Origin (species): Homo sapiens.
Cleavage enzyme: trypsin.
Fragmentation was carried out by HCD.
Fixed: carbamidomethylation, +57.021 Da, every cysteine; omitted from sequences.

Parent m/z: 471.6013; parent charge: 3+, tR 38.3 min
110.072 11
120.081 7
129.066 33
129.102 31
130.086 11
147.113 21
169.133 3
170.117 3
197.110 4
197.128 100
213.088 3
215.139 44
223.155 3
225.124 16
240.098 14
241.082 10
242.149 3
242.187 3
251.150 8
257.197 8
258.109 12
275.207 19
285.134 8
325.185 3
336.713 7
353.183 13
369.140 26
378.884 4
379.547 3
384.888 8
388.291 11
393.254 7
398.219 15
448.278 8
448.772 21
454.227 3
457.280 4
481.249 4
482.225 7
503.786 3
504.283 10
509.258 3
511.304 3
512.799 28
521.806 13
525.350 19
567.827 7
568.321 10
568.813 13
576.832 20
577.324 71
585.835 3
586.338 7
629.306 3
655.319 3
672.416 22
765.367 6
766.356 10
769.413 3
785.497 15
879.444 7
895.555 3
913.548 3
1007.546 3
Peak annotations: {"y1": 147.113, "y2": 275.207, "y3": 388.291, "y4": 525.350, "y5": 672.416, "y5^2+": 336.713, "y6": 785.497, "y6^2+": 393.254, "y7^2+": 457.280, "y8^2+": 521.806, "y9^2+": 585.835, "y1-18": 129.102, "y1-17": 130.086, "y2-18": 257.197, "y7-17^2+": 448.772, "y8-18^2+": 512.799, "y9-18^2+": 576.832, "y9-17^2+": 577.324, "b2-18": 225.124, "b3-18": 353.183, "b4-18": 482.225, "a2": 215.139, "int. HI-28": 223.155, "int. QE-18": 240.098, "int. IQ": 242.149, "int. IK": 242.187, "int. HI": 251.150, "int. QE": 258.109, "int. FH": 285.134, "int. LFH": 398.219, "int. LFHI": 511.304, "H immonium": 110.072, "F immonium": 120.081}
Likeliest peptide: EIQEQLFHIKK (confidence 0.99)
Monoisotopic mass: 1411.7823 Da | Precursor error: -0.2 ppm | Organism: Homo sapiens | Residues the ladder does not order: E1-I2